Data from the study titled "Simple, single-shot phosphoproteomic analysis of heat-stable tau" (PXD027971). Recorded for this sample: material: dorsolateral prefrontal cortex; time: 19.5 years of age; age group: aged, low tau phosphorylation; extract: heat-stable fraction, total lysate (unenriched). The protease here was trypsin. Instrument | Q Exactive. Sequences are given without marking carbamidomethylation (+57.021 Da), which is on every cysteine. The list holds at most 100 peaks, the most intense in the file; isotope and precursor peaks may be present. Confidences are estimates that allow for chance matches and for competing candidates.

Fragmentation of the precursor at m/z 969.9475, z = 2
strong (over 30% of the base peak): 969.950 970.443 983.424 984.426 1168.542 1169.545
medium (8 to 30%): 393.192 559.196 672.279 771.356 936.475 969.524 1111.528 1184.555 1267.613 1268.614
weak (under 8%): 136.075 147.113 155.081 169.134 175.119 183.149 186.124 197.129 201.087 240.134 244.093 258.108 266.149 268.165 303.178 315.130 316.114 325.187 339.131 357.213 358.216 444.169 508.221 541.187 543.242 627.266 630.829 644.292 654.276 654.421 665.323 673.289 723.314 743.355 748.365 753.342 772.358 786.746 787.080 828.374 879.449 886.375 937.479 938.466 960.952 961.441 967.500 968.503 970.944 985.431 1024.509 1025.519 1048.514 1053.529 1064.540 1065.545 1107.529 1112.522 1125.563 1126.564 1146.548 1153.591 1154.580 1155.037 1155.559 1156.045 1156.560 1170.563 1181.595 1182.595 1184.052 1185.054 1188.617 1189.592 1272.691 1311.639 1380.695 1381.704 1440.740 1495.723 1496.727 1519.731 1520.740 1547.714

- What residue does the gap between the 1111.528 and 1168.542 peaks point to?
  Here the gap is 57.014, a match for glycine (G) with its residue mass of 57.021.

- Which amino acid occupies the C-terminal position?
  R, arginine.

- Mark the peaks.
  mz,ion
983.42,y8
1168.54,y10
969.95,precursor++
984.43,y8 13C
1169.55,y10 13C
1267.61,y11
1268.61,y11 13C
672.28,b7
393.19,y3
771.36,b8
1111.53,y9
559.20,b6
1380.70,y12
1495.72,y13
244.09,b3
175.12,y1
654.28,b7-H2O
315.13,b4
644.29,a7
201.09,internal-EA
541.19,b6-H2O
1496.73,y13 13C
1381.70,y12 13C
961.44,precursor-NH3++
753.34,b8-H2O
316.11,internal-AED
186.12,internal-GK
444.17,b5
960.95,precursor-H2O++
772.36,b8 13C
673.29,b7 13C
508.22,y4
723.31,y6
748.37,y13++
886.38,y7
258.11,internal-GEA
938.47,b10-H2O
1053.53,b11
985.43,y8 13C2
136.08,imm(Y)
828.37,b9
1112.52,y9 13C
743.36,a8

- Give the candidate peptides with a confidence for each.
  1) GGEAEDLVGKPYSQDMSR | 99%

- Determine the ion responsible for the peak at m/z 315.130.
  What appears at m/z 315.130 is b4, namely the first 4 residues (GGEA), charge 1+.